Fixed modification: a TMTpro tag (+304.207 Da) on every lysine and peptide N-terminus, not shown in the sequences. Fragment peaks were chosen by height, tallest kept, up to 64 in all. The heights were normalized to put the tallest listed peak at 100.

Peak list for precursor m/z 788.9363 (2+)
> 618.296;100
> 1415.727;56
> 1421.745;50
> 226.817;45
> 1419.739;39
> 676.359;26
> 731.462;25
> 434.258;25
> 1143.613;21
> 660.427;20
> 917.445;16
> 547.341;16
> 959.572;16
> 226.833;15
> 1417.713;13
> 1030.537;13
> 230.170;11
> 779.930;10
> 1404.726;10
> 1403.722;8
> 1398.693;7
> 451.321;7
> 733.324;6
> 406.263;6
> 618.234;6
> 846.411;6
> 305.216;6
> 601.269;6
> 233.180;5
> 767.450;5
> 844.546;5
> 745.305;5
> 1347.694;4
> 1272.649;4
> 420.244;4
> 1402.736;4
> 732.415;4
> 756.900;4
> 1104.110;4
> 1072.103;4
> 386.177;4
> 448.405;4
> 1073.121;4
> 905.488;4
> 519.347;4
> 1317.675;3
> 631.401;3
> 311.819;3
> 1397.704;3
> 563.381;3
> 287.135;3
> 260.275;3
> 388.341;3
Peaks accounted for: y6 at 618.296; y7 +D at 733.324; y8 +I at 846.411; y9 +A at 917.445; y10 +I at 1030.537; y11 +L at 1143.613; b1 +E at 434.258; b2 +L at 547.341; b3 +I at 660.427; b4 +A at 731.462; b5 +I at 844.546; b6 +D at 959.572; y3-NH3 at 386.177; y6-NH3 at 601.269; a1 at 406.263; a2 at 519.347; prec-H2O 2+ at 779.930; intact tag at 305.216
Sequence: ELIAIDGSANNR
Probability: 99%
Lower-ranked matches: nothing close
Modifications: only the fixed ones | Monoisotopic mass: 1575.8541 Da | Mass error: +2.5 ppm | Matched intensity: 45% | Cleavages seen: 6 of 11 | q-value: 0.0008

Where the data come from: Sample source (organism): Bdellovibrio bacteriovorus HD100. Conditions of this sample: strain: HD100 and K-12 MG1655; material: cell pellet; genotype: wild type; medium: Ca/HEPES buffer. Protein cleavage by trypsin. Data acquired on Orbitrap Fusion Lumos.